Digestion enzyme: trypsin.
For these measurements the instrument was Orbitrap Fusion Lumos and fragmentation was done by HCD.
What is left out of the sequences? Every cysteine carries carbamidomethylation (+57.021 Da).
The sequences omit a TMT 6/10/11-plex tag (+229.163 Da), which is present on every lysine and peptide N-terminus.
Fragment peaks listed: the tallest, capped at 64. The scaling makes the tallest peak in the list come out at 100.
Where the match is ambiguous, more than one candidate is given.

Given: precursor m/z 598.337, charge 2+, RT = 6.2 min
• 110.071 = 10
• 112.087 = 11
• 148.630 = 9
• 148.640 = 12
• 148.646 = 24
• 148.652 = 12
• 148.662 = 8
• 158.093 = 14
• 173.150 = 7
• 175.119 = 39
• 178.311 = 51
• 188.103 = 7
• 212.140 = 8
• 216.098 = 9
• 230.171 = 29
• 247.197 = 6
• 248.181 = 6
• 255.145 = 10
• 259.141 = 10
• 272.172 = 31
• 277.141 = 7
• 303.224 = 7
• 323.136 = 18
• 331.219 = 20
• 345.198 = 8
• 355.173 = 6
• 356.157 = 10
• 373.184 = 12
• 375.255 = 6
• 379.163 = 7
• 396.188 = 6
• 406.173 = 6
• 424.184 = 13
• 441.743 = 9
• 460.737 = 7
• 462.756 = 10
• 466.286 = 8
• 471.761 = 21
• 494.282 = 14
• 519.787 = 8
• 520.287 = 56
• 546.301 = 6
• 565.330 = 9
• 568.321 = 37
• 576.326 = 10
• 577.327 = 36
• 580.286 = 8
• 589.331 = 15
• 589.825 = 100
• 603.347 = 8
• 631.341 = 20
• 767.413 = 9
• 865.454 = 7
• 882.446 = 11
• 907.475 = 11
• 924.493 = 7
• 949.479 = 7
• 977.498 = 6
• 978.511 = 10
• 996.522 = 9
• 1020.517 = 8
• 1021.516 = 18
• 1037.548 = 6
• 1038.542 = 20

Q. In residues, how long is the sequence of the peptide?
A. 7 residues in total.

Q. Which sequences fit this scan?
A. TYHHRPR [probable, 95%]

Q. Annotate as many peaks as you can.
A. y1 at 175.119 | y2 at 272.172 | y4 at 565.330 | y6 at 865.454 | b1 at 331.219 | b2 at 494.282 | b3 at 631.341 | b5 at 924.493 | b5²⁺ at 462.756 | y1-NH3 at 158.093 | y2-NH3 at 255.145 | b5-NH3 at 907.475 | a1 at 303.224 | a2 at 466.286 | a3 at 603.347 | p-H2O²⁺ at 589.331 | p-NH3²⁺ at 589.825 | imm(H) at 110.071 | imm(R-NH3) at 112.087 | intact tag at 230.171

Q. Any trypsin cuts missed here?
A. None were missed.

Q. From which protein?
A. Gibberellin-regulated protein 9 (GASA9, Q8GWK5), residues 52 to 58 (not unique: other genes encoding it, 2).

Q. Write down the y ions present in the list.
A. y1, y2, y4 and y6.